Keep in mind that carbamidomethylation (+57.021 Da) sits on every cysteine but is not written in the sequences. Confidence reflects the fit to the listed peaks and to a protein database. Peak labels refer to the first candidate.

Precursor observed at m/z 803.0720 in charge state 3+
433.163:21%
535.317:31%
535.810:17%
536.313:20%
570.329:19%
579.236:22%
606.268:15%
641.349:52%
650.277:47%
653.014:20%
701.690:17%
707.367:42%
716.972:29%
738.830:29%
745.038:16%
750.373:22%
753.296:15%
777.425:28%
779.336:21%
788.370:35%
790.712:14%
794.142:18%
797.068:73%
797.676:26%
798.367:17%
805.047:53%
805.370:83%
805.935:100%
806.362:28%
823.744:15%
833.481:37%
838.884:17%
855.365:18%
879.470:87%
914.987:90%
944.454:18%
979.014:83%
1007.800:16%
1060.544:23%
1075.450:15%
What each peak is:
- y9^2, 535.317
- b5, 579.236
- y11^2, 641.349
- b6, 650.277
- y19^3, 707.367
- y14^2, 777.425
- b7-H2O, 779.336
- precursor-H2O^3, 797.068
- y15^2, 805.935
- y7, 833.481
- y16^2, 879.470
- y17^2, 914.987
- b18^2, 944.454
- y18^2, 979.014
- y19^2, 1060.544
Peptide: GTEYQAFGGSKPN[+0.9840]HVTVLPFTR [very likely]
Chemical formula: C109H163N29O33
Monoisotopic mass: 2406.1968 Da
Mass error: -1.1 ppm
Precursor neutral mass: 2406.194 Da

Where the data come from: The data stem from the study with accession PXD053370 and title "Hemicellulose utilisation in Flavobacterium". Sample organism: Flavobacterium sp. F52. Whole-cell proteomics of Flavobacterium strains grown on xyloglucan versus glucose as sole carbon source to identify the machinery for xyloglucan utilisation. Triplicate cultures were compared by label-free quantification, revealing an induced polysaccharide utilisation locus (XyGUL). Recorded for this sample: strain: DSM2064 (UW101); material: whole cells; medium: minimal A medium with xyloglucan. Digestion protease: trypsin. Analysis was carried out on Orbitrap Fusion.